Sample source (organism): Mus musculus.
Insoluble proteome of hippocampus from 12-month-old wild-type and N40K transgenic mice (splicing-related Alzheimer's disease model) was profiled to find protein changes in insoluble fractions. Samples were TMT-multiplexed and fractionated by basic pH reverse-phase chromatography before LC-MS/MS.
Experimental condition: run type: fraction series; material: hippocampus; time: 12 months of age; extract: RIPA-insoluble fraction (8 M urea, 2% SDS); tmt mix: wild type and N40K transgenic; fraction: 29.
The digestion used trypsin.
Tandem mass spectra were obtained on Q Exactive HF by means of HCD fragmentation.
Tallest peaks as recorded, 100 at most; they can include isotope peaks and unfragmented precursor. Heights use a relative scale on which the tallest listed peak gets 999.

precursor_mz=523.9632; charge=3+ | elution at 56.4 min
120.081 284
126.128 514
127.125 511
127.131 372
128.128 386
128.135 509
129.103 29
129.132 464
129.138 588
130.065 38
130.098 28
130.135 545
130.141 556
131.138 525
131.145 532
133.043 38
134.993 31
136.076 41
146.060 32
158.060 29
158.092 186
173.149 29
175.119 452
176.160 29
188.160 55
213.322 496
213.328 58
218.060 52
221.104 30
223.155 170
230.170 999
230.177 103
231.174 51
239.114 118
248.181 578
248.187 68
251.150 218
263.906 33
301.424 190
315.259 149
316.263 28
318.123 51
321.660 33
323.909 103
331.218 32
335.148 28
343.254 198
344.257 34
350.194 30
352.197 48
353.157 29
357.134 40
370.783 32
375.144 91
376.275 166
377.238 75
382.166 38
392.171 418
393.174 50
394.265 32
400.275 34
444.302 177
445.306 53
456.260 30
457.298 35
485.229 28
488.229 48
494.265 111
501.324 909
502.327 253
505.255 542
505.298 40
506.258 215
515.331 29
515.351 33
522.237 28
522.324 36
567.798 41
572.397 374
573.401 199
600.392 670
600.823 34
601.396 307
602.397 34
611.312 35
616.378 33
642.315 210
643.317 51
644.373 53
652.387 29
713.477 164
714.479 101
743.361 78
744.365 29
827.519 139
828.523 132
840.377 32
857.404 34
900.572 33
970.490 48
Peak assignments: 175.119 -> y1 | 335.148 -> y2 | 392.171 -> y3 | 505.255 -> y4 | 642.315 -> y5 | 321.660 -> y5^2 | 743.361 -> y6 | 857.404 -> y7 | 970.490 -> y8 | 343.254 -> b1 | 444.302 -> b2 | 501.324 -> b3 | 600.392 -> b4 | 713.477 -> b5 | 827.519 -> b6 | 158.092 -> y1-NH3 | 318.123 -> y2-NH3 | 375.144 -> y3-NH3 | 488.229 -> y4-NH3 | 840.377 -> y7-NH3 | 315.259 -> a1 | 572.397 -> a4 | 218.060 -> internal GC(+57.02) | 221.104 -> internal TH-H2O | 223.155 -> internal HL-CO | 239.114 -> internal TH | 251.150 -> internal HL | 352.197 -> internal THL | 353.157 -> internal NTH | 133.043 -> imm C(cam) | 230.170 -> intact tag | 126.128 -> reporter ion | 127.125 -> reporter ion | 127.131 -> reporter ion | 128.128 -> reporter ion | 128.135 -> reporter ion | 129.132 -> reporter ion | 129.138 -> reporter ion | 130.135 -> reporter ion | 130.141 -> reporter ion | 131.138 -> reporter ion | 131.145 -> reporter ion | 231.174 -> intact tag isotope | 316.263 -> a1 isotope | 344.257 -> b1 isotope | 393.174 -> y3 isotope | 445.306 -> b2 isotope | 502.327 -> b3 isotope | 506.258 -> y4 isotope | 573.401 -> a4 isotope | 601.396 -> b4 isotope | 602.397 -> b4 2nd isotope | 643.317 -> y5 isotope | 714.479 -> b5 isotope | 744.365 -> y6 isotope | 828.523 -> b6 isotope
Best candidate: (+229.16)-LTGVLNTHLGC(+57.02)R
Chance of being right: 99%
PTMs: a TMT 6/10/11-plex tag on the N-terminus and carbamidomethylation on C11
Theoretical neutral mass: 1568.8660 Da
Precursor mass error: +1.1 ppm
Explained intensity: 80%
Backbone bonds with an ion: 11 of 11
Protein match: Single-pass membrane and coiled-coil domain-containing protein 3 (Smco3, Q8BQM7)
Stretches of unproven order: none